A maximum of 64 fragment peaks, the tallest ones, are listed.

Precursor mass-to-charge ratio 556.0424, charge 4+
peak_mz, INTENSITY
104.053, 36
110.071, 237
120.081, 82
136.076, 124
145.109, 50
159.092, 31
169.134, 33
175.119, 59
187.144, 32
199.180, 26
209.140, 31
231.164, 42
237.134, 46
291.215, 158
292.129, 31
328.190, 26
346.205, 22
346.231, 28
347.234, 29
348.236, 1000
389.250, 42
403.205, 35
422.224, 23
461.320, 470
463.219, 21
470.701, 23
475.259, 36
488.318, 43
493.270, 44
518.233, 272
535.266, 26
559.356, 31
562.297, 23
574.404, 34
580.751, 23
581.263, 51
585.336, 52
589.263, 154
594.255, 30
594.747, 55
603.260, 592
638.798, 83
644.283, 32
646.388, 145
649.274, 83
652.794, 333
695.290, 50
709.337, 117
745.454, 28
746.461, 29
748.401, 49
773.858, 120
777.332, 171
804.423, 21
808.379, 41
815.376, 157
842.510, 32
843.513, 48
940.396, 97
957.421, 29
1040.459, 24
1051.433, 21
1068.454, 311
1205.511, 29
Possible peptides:
1. (itraq4)-GSNDMQYQHVIETLIGK(itraq4) [confident]
Formula: C91[13C]6H157N25[15N]2O30S | Matched intensity: 76% | Backbone bonds with an ion: 14 of 16 | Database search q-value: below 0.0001 | Species: Mus musculus | Measured neutral mass: 2220.140 Da
Peak annotations: 291.215 = y1 | 348.236 = y2 | 461.320 = y3 | 231.164 = y3(2+) | 574.404 = y4 | 403.205 = b3 | 518.233 = b4 | 649.274 = b5 | 777.332 = b6 | 940.396 = b7 | 1068.454 = b8 | 1205.511 = b9 | 603.260 = b9(2+) | 652.794 = b10(2+) | 709.337 = b11(2+) | 773.858 = b12(2+) | 1051.433 = b8-NH3 | 594.255 = b9-H2O(2+) | 594.747 = b9-NH3(2+) | 644.283 = b10-NH3(2+) | 815.376 = b13-H2O(2+) | 1040.459 = a8 | 209.140 = internal HV-CO | 237.134 = internal HV | 292.129 = internal QY | 104.053 = M immonium | 110.071 = H immonium | 136.076 = Y immonium | 145.109 = whole tag

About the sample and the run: The origin of the sample is Mus musculus. enzyme=trypsin. For these measurements the instrument was Q Exactive.